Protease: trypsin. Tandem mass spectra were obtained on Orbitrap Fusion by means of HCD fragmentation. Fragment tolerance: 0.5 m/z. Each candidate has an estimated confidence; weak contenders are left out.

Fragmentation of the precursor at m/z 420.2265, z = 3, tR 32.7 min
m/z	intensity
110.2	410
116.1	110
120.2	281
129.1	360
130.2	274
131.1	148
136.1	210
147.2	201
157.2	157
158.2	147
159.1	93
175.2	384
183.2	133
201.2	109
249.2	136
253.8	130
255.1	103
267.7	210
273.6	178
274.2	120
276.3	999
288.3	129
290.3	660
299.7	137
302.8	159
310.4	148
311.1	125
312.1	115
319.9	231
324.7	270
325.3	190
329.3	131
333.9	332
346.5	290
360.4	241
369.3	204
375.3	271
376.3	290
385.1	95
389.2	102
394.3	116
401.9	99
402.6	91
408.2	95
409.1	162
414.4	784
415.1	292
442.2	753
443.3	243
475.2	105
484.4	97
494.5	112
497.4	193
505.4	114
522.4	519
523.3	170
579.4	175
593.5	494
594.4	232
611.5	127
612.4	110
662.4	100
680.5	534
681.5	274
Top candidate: N(deam)RGLHSAFTVR
Chance of being right: 98%
Other contenders: none
Molecular formula: C54H87N19O16; Mass error: -0.1 ppm; Explained intensity: 49%; Backbone bonds with an ion: 9 of 10; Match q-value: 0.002; Measured neutral mass: 1257.658 Da; Stretches of unproven order: N1-R2
Fragment matches: 110.2 -> immonium H | 120.2 -> immonium F | 157.2 -> y1-H2O | 175.2 -> y1 | 274.2 -> y2 | 290.3 -> b5++ | 329.3 -> b3 | 333.9 -> b6++ | 369.3 -> b7++ | 375.3 -> y3 | 414.4 -> parent-H2O+++ | 442.2 -> b4 | 443.3 -> b4 13C | 494.5 -> y9++ | 505.4 -> y4-NH3 | 522.4 -> y4 | 523.3 -> y4 13C | 579.4 -> b5 | 593.5 -> y5 | 594.4 -> y5 13C | 680.5 -> y6 | 681.5 -> y6 13C